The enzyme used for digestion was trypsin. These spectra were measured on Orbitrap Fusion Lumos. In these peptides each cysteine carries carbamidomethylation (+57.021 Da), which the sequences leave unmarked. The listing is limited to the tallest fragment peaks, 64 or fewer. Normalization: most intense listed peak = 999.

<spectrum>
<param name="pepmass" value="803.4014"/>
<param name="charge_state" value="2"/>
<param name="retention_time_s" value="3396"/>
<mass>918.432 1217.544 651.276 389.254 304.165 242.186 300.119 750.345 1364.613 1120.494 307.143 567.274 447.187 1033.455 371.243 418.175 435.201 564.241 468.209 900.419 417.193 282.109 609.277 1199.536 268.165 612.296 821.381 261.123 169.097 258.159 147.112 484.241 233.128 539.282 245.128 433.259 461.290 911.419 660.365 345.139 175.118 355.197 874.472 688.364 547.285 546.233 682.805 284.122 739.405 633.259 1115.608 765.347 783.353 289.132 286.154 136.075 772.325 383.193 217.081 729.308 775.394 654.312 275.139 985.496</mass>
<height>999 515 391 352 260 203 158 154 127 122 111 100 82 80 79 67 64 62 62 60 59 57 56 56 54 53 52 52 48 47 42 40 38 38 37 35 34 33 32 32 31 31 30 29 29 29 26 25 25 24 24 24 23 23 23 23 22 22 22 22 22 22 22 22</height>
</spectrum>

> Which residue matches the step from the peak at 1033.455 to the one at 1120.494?
Between the peaks lies a gap of 87.039, matching serine (S), for which the residue mass is 87.032.

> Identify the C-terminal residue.
That is lysine (K).

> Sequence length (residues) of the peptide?
Length: 14 residues.

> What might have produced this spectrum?
LKFPSDPAVSEQCK
Confidence: 0.99
Other possibilities: none found

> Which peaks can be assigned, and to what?
y1 = 147.112; PA internal = 169.097; SE internal = 217.081; b2 = 242.186; FP internal = 245.128; PAV internal = 268.165; PSD-H2O internal = 282.109; DPA internal = 284.122; y2-H2O = 289.132; PSD internal = 300.119; y2 = 307.143; SEQ internal = 345.139; PAVS internal = 355.197; b3-H2O = 371.243; DPAV internal = 383.193; b3 = 389.254; y3-H2O = 417.193; y3-NH3 = 418.175; y3 = 435.201; FPSD internal = 447.187; PSDPA internal = 468.209; PAVSE internal = 484.241; y4-H2O = 546.233; y4 = 564.241; PSDPAV internal = 567.274; y11++ = 609.277; PAVSEQ internal = 612.296; y5-H2O = 633.259; y5 = 651.276; y12++ = 682.805; b6 = 688.364; y6 = 750.345; y7 = 821.381; y8-H2O = 900.419; y8 = 918.432; y9 = 1033.455; y10 = 1120.494; y11-H2O = 1199.536; y11 = 1217.544; y12 = 1364.613

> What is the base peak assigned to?
At m/z 918.432 the ion is y8, which denotes the last 8 residues (PAVSEQCK), charge 1+.

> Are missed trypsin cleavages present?
The enzyme failed to cut after K2, giving a count of 1.